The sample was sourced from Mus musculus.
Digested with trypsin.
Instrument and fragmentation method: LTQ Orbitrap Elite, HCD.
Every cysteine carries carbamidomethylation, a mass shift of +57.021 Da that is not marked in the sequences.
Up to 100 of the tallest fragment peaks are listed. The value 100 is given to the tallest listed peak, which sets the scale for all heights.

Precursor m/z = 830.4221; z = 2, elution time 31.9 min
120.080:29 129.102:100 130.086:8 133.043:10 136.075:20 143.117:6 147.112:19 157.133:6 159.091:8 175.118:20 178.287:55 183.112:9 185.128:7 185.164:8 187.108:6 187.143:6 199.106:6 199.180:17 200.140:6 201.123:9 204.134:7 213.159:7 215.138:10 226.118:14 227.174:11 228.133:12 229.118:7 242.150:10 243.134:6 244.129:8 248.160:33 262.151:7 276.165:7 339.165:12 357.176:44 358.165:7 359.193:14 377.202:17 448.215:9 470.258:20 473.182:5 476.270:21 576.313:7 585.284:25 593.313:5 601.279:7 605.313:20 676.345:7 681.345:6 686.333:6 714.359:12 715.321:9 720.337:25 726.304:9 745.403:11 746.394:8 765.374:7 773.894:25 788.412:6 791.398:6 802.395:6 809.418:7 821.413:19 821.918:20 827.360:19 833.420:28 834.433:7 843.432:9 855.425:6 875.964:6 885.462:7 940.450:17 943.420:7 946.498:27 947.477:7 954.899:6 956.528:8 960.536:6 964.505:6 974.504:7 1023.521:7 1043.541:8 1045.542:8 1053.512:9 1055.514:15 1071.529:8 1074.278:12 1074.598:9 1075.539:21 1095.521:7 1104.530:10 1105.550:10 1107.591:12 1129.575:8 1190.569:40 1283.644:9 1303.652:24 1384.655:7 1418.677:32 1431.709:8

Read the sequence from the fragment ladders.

The precursor has m/z 830.4221 and charge 2+, which gives a neutral mass of 1658.830 Da.

The y series goes from the C-terminus, and its starting value is water plus a proton (19.018):
y1 147.112: +128.094 = K
y2 248.160: +101.048 = T
y3 377.202: +129.042 = E
y4 476.270: +99.068 = V
y5 605.313: +129.043 = E
y6 720.337: +115.024 = D
y7 833.420: +113.083 = L/I
y8 946.498: +113.078 = L/I
y9 1075.539: +129.041 = E
y10 1190.569: +115.030 = D
y11 1303.652: +113.083 = L/I
y12 1418.677: +115.025 = D
Delta mass, final y ion to intact peptide (MH+): 241.16 = maybe K + L/I, or L/I + Q; order not shown

The b series is read from the N-terminus and starts from a proton (1.007):
b2 242.150: +241.143 = maybe L/I + Q; order not shown
b3 357.176: +115.026 = D
b4 470.258: +113.082 = L/I
b5 585.284: +115.026 = D
b? 1055.514: +470.230 = unidentified residues
b? 1283.644: +228.130 = maybe D + L/I, or E + V; order not shown
Gap between the last b ion and the whole peptide (MH+, less water): 358.18 = unidentified residues

That gives [241.143]DLDELLDEVETK; these steps do not settle the rest. Leu and Ile weigh the same, so both are written L.

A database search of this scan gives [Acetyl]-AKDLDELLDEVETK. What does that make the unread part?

241.143 Da is [Acetyl]-AK, whose residues add up to 241.143.
Peptide mass: 1658.825 Da (calculated).

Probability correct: 0.99
What each peak is: y1 (147.11), y2 (248.16), y3 (377.20), y4 (476.27), y5 (605.31), y6 (720.34), y7 (833.42), y8 (946.50), y9 (1075.54), y10 (1190.57), y11 (1303.65), y12 (1418.68), y13 2+ (773.89), b2 (242.15), b3 (357.18), b4 (470.26), b5 (585.28), b9 (1055.51), b11 (1283.64), y1-H2O (129.10), y1-NH3 (130.09), y3-H2O (359.19), y13-NH3 2+ (765.37), b3-H2O (339.17), p-H2O 2+ (821.41), p-NH3 2+ (821.92), int LL-CO (199.18), int DL-CO (201.12), int EL-CO (215.14), int LL (227.17), int DL (229.12), int EL (243.13), int KD (244.13), int DLDE (473.18)